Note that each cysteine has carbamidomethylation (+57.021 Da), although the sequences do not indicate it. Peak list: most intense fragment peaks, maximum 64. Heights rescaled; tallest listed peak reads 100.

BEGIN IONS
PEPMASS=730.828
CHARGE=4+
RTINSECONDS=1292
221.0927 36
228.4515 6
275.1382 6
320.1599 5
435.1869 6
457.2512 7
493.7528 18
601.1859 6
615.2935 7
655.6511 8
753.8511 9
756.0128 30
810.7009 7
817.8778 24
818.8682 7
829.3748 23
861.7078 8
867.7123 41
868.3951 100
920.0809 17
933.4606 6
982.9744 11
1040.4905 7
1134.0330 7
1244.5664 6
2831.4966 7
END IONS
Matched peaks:
221.09	b2
320.16	b3
435.19	b4
457.25	y4
493.75	y8++
615.29	y11++
655.65	y18+++
753.85	y13++
756.01	y21+++
817.88	y15++
829.37	y23+++
867.71	y24+++
868.40	y16++
982.97	y18++
1040.49	y19++
Assignment: YGVDGYGEDTKTGANYGADNQMRPGQR
Conf.: 0.90
Not ruled out: nothing close
Modified residues: none
Chemical formula: C121H182N38O45S
Calculated monoisotopic mass: 2919.2842 Da
Explained intensity: 80%
Bond coverage: 12 of 26
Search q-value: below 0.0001
Protein: Glucoamylase (CCNA_02365, A0A0H3C8W2)
Residues: 634-660
Observed mass: 2919.283 Da
Order taken from the database: Y1-G2, G5-Y6, G7-E8, T10-K11, G13-A14, N15-Y16, G17-D19, N20-R23, P24-R27

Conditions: The sample material stems from Caulobacter vibrioides. Proteins were proteolysed with trypsin. Measured on Q Exactive Plus (HCD).